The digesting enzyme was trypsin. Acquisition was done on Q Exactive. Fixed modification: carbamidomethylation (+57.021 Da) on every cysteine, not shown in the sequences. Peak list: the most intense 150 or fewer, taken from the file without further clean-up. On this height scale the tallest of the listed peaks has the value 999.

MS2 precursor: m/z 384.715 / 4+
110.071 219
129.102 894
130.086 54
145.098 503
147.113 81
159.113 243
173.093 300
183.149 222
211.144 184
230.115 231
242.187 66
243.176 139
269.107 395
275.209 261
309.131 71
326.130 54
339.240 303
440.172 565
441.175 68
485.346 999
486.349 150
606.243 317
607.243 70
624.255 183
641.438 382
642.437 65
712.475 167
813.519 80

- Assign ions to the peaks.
  485.346 = y4; 129.102 = y1-H2O; 440.172 = b5; 145.098 = internal-TA-CO; 269.107 = b2; 641.438 = y6; 606.243 = b7-H2O; 339.240 = internal-PLK; 173.093 = internal-TA; 275.209 = y2; 230.115 = internal-TAG; 183.149 = internal-PL-CO; 110.071 = immonium H; 211.144 = internal-PL; 624.255 = b7; 712.475 = y7; 486.349 = y4 M+1; 243.176 = y4(2+); 147.113 = y1; 813.519 = y8; 309.131 = internal-HGGG; 607.243 = b7-H2O M+1; 441.175 = b5 M+1; 242.187 = internal-LK; 642.437 = y6 M+1; 130.086 = y1-NH3; 326.130 = b3

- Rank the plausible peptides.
  MHGGGPSVTAGVPLKK
How sure: 99%

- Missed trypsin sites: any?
  The chain stayed uncut after K15, which makes 1.